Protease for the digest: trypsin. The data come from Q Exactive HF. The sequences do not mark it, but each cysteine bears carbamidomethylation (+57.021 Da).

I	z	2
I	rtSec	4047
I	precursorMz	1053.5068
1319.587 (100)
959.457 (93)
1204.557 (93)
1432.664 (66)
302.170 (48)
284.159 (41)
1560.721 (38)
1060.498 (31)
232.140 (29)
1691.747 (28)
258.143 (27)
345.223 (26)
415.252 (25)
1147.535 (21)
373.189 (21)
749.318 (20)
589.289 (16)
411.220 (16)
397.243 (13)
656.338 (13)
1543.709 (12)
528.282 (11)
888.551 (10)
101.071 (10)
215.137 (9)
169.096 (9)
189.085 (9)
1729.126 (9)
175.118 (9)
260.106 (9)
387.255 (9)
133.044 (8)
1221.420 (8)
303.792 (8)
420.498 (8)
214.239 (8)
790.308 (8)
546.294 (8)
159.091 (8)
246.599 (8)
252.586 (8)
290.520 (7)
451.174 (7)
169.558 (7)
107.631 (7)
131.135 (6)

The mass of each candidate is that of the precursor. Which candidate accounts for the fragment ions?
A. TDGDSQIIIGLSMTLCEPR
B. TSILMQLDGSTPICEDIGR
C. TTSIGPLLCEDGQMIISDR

B

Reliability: good
Labelled peaks:
101.071,imm Q
175.118,y1
189.085,b2
232.140,y2
260.106,int(MQ)
284.159,b3-H2O
302.170,b3
345.223,y3
373.189,int(LMQ)
387.255,a4
397.243,b4-H2O
415.252,b4
528.282,b5-H2O
546.294,b5
589.289,y5
656.338,b6-H2O
749.318,y6
959.457,y8
1060.498,y9
1147.535,y10
1204.557,y11
1319.587,y12
1432.664,y13
1543.709,y14-NH3
1560.721,y14
1691.747,y15